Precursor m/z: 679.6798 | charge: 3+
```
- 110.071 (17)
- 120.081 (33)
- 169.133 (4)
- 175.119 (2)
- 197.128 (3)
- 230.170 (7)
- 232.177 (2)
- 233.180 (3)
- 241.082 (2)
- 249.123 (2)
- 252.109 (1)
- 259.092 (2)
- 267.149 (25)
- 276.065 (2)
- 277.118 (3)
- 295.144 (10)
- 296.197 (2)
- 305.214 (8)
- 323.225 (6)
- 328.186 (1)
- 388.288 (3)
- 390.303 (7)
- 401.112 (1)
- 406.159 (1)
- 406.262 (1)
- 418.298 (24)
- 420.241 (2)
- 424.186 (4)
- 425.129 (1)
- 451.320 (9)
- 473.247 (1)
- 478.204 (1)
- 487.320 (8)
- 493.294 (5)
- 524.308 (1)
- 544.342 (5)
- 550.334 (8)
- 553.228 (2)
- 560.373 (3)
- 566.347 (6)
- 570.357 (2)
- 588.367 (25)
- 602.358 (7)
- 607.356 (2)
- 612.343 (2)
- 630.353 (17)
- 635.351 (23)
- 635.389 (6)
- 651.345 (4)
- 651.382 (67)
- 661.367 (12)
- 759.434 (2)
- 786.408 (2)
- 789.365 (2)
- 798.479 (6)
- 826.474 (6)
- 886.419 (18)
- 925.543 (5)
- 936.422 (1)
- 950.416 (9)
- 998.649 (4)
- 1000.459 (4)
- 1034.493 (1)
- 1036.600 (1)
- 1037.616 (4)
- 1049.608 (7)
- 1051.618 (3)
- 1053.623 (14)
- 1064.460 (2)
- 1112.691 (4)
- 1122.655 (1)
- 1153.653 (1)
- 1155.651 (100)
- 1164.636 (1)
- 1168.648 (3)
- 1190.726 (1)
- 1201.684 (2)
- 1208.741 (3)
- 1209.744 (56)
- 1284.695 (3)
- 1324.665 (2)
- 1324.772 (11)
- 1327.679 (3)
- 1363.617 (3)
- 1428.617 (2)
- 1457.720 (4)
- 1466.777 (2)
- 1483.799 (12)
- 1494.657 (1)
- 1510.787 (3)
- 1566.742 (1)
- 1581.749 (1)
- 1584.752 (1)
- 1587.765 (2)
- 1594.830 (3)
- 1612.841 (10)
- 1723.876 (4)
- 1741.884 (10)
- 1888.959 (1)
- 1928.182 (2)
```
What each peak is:
451.320  y1 +K[TMTpro]
566.347  y2 +D
998.649  y3 +K[TMTpro]
1112.691  y4 +N
1209.744  y5 +P
1324.772  y6 +D
295.144  b2 +FF
424.186  b3 +E
553.228  b4 +E
267.149  a2
406.159  int(FEE)
759.434  int(DPNK[TMTpro])
120.081  imm F
305.214  tag ion
Candidates:
#1 FFEEC[Carbamidomethyl]DPNK[TMTpro]DK[TMTpro] 99%
Modified residues: carbamidomethylation on C5, a TMTpro tag on K9 and a TMTpro tag on K11 | Elemental formula: C78[13C]14H139N17[15N]4O28S | Theoretical neutral mass: 2036.0170 Da | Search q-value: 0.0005 | Protein match: SPARC-like protein 1 (Sparcl1, P24054) | Stretches of unproven order: none

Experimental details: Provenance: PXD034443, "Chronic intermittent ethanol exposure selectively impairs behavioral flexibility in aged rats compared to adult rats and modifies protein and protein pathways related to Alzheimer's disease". Species of origin: Rattus norvegicus. The sample: material: hippocampus; time: young adult (8 weeks old at start); tmt mix: ethanol gavage and water gavage rats; fraction: 19. Cleaved with trypsin. Acquired on Q Exactive HF.